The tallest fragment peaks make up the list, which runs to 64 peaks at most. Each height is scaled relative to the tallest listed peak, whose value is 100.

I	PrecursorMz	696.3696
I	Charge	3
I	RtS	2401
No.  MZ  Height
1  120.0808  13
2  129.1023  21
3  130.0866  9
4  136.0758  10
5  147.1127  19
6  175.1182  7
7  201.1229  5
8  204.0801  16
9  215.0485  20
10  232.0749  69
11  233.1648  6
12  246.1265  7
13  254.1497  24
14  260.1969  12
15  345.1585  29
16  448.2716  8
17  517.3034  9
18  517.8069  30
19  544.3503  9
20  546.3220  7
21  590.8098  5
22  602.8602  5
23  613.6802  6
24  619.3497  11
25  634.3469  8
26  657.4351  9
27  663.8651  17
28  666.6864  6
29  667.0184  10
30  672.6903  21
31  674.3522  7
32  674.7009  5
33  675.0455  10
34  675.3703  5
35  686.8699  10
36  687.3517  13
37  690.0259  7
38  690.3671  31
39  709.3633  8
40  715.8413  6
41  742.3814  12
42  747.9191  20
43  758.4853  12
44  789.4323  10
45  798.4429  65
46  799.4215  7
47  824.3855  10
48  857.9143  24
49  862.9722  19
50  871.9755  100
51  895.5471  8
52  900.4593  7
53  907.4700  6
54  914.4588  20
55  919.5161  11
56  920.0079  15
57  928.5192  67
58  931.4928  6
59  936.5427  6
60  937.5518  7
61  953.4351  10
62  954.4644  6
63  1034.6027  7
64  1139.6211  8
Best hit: AC[Carbamidomethyl]LFTINKEDHTLGNIIK - 99%
Modified residues: carbamidomethylation on C2
Molecular formula: C92H151N25O28S
Calculated monoisotopic mass: 2086.0881 Da
Precursor mass error: -0.5 ppm
Matched intensity: 68%
Cleavages seen: 14 of 17
Stretches of unproven order: I6-N7, E9-D10, G14-N15
Annotated peaks:
120.0808 → Imm-F
129.1023 → y1-H2O+
130.0866 → y1-NH3+
147.1127 → y1+
204.0801 → a2+
232.0749 → b2+
260.1969 → y2+
345.1585 → b3+
448.2716 → y8++
544.3503 → y5+
619.3497 → y16+++
634.3469 → y11++
657.4351 → y6+
672.6903 → y17+++
690.3671 → precursor-H2O+++
715.8413 → b12++
747.9191 → y13++
758.4853 → y7+
789.4323 → y14-H2O++
798.4429 → y14++
857.9143 → b15++
862.9722 → y15-H2O++
871.9755 → y15++
895.5471 → y8+
914.4588 → b16++
919.5161 → y16-H2O++
920.0079 → y16-NH3++
928.5192 → y16++
1139.6211 → y10+

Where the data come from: Recorded for this sample: run type: standard. Fragmentation technique: HCD. Sample: chemically synthesised peptides.